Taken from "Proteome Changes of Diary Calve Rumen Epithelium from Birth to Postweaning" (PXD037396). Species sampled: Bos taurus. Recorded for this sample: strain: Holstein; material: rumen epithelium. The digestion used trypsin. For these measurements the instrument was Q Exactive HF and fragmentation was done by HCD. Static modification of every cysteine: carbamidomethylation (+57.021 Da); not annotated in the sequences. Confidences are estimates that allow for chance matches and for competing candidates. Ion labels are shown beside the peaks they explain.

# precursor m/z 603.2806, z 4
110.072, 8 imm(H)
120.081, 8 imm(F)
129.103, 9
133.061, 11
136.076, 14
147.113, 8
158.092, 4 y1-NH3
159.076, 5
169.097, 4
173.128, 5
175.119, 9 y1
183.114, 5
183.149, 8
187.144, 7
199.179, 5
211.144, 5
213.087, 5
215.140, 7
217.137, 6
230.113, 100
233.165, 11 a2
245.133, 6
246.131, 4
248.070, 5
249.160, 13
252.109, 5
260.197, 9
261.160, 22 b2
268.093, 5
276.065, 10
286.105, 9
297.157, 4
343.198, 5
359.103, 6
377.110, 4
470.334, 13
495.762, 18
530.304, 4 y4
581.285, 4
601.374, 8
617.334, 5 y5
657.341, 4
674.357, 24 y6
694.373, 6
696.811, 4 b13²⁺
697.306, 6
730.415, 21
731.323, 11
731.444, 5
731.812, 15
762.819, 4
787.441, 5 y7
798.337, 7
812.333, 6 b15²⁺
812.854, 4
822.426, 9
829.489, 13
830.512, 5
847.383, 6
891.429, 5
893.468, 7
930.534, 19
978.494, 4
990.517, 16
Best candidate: FLHNPAADQGFVGCALGSNIQR, carrying a calcium ion in place of two protons (+37.947 Da) at an undetermined site, toss-up
Neutral mass: 2409.093 Da